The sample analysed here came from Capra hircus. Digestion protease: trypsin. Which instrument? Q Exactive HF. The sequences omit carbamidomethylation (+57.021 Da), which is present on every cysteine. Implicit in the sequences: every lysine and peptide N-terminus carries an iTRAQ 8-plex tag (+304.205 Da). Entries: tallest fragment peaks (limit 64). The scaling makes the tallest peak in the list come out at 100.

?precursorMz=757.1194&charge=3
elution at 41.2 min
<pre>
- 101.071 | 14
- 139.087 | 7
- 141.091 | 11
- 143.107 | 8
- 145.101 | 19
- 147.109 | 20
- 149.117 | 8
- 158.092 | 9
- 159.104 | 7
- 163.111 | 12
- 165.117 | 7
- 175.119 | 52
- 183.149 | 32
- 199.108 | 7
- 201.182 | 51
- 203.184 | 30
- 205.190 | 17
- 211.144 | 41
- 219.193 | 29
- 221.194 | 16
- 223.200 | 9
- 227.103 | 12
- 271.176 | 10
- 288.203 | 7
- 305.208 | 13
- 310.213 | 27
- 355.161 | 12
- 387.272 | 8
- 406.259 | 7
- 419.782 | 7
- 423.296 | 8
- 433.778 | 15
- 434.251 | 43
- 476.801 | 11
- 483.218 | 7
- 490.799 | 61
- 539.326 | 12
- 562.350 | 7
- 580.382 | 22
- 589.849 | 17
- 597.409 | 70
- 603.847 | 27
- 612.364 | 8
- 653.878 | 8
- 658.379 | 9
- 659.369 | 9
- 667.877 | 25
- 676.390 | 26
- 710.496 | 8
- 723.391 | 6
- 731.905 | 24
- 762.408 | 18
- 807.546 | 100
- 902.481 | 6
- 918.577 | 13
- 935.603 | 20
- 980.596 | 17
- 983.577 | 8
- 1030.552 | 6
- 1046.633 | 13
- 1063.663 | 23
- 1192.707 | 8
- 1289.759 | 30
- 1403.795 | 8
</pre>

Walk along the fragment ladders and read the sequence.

The precursor, m/z 757.1194 with charge state 3+, has neutral mass 2268.336 Da.

From the C-terminus, the y series, with water plus one proton (19.018) as its origin:
y1 175.119: +156.101 = R
y2 288.203: +113.084 = L/I
y3 387.272: +99.069 = V
y5 597.409: +210.137 = a gap consistent with L/I + P
y6 710.496: +113.087 = L/I
y7 807.546: +97.050 = P
y8 935.603: +128.057 = Q
y9 1063.663: +128.060 = Q
y10 1192.707: +129.044 = E
y11 1289.759: +97.052 = P
y12 1403.795: +114.036 = N
Gap between the last y ion and the whole peptide (MH+): 865.55 = a gap consistent with E + K(+304.21), after taking off the terminal +304.21

b ladder, read from the N-terminal end, beginning with a proton (1.007):
b1 434.251: +433.244 = E with the terminal +304.21
b3 980.596: +546.345 = a gap consistent with K(+304.21) + N

The complement of y 1403.795 lies 432.30 from b 434.251: K(+304.21)

That gives EKNPEQQPL<210.137>VLR; these steps do not settle the rest. L is written for L/I.

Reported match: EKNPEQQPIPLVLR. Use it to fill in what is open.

The gap of 210.137 is PL, calculated 210.137.
Calculated mass 2268.342 Da; observed 2268.336 Da.

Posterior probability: 0.99
Interpreted peaks:
y1: 175.119
y2: 288.203
y3: 387.272
y5: 597.409
y6: 710.496
y7: 807.546
y8: 935.603
y9: 1063.663
y10: 1192.707
y11: 1289.759
y12: 1403.795
b1: 434.251
b2++: 433.778
b3: 980.596
b3++: 490.799
b4++: 539.326
b5++: 603.847
b6++: 667.877
b7++: 731.905
y1-NH3: 158.092
y2-NH3: 271.176
y5-NH3: 580.382
y8-NH3: 918.577
y9-NH3: 1046.633
b6-NH3++: 659.369
b7-NH3++: 723.391
a1: 406.259
PI-CO internal: 183.149
PE-CO internal: 199.108
PI internal: 211.144
PE internal: 227.103
PLV internal: 310.213
PEQ internal: 355.161
IPLV internal: 423.296
PEQQ internal: 483.218
immonium Q: 101.071